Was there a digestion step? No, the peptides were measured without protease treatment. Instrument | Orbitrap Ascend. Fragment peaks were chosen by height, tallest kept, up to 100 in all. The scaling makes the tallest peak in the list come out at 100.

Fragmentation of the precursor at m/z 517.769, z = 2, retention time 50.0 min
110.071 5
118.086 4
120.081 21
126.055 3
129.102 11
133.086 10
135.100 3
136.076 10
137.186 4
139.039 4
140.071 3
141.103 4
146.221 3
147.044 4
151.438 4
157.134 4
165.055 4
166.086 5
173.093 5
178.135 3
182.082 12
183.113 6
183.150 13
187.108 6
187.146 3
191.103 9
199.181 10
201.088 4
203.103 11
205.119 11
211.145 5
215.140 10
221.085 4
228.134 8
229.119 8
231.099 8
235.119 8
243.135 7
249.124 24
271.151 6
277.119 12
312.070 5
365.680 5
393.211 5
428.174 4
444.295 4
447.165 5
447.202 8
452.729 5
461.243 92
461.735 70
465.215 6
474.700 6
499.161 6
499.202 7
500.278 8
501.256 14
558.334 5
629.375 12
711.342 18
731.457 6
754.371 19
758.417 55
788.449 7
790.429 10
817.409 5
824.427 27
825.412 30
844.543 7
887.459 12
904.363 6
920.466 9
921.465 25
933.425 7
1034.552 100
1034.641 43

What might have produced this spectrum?
FEEANGRLV [99%]

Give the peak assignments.
118.086: y1
120.081: Imm-F
249.124: a2
277.119: b2
444.295: y4
558.334: y5
629.375: y6
758.417: y7
887.459: y8

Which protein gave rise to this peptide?
Sentrin-specific protease 6 (SENP6, Q9GZR1), residues 585 to 593.